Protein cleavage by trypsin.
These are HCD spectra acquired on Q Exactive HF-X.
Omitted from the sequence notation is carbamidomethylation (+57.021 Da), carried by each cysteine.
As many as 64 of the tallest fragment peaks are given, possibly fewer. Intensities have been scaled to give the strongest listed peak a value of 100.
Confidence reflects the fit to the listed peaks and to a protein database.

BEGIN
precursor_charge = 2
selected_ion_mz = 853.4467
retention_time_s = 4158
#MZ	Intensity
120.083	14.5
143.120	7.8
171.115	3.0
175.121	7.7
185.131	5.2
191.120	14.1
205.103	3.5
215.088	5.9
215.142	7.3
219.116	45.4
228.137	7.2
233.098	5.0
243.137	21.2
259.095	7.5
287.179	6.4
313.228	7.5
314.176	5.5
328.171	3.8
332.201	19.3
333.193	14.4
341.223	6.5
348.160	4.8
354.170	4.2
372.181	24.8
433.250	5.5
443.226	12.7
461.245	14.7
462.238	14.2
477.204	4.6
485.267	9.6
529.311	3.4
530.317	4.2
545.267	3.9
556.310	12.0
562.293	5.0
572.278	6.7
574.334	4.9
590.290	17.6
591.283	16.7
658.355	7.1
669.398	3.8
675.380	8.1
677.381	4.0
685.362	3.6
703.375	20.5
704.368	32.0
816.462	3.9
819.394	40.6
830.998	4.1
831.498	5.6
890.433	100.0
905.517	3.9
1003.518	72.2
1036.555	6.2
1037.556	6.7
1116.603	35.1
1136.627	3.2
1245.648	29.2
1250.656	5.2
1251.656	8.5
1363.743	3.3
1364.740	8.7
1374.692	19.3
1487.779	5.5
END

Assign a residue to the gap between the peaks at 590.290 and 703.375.
The separation is 113.085, consistent with leucine or isoleucine (L/I) at residue mass 113.084.

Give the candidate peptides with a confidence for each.
  FALEELIADLEEGTR | 99%

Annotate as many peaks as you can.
{"imm(F)": 120.083, "y1": 175.121, "int(AL)": 185.131, "a2": 191.120, "int(LE-CO)": 215.142, "b2": 219.116, "int(LE)": 243.137, "int(EE)": 259.095, "int(ALE)": 314.176, "b3": 332.201, "y3": 333.193, "int(LEE-H2O)": 354.170, "int(LEE)": 372.181, "a4": 433.250, "b4": 461.245, "y4": 462.238, "int(LEEL)": 485.267, "a5": 562.293, "b5-H2O": 572.278, "b5": 590.290, "y5": 591.283, "a6": 675.380, "b6-H2O": 685.362, "b6": 703.375, "y6": 704.368, "b7": 816.462, "y7": 819.394, "y8": 890.433, "y9": 1003.518, "y10": 1116.603, "y11": 1245.648, "y12": 1374.692, "y13": 1487.779}

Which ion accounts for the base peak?
The peak at m/z 890.433 belongs to y8, i.e. the last 8 residues (ADLEEGTR), charge 1+.

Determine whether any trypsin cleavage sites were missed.
Zero.

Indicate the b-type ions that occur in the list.
b2, b3, b4, b5, b6 and b7.